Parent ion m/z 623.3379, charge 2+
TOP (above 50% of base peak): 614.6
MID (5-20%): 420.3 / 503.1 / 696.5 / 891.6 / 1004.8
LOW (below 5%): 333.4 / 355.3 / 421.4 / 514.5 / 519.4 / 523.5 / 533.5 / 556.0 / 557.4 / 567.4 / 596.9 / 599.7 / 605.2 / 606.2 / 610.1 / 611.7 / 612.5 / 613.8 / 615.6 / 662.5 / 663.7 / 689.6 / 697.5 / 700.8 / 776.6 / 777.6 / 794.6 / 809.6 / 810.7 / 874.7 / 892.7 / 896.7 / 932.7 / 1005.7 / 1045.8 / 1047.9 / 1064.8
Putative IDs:
1) QLLDNEISSVK - 99%
Formula: C53H92N14O20; Theoretical neutral mass: 1244.6612 Da; Share of listed intensity explained: 76%; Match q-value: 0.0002; Source protein: Uncharacterized protein (SELMODRAFT_409863, D8RCQ3); Taxon: Selaginella moellendorffii
Assignments:
333.4	y3
420.3	y4
421.4	y4+i
503.1	y9²⁺
533.5	y5
614.6	precursor-H2O²⁺
662.5	y6
663.7	y6+i
696.5	b6-NH3
697.5	b6-NH3+i
776.6	y7
777.6	y7+i
809.6	b7-NH3
810.7	b7-NH3+i
891.6	y8
892.7	y8+i
1004.8	y9
1005.7	y9+i

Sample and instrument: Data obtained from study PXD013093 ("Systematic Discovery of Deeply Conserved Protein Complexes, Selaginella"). In terms of species, the sample is from Selaginella moellendorffii. Experimental condition: run type: fraction series; material: green tissue; extract: native protein extract, size exclusion chromatography; fraction: SEC fraction 03. Digest: trypsin. Recorded on Orbitrap Fusion Lumos. Fragments were measured at unit resolution, so match them within 0.5 m/z.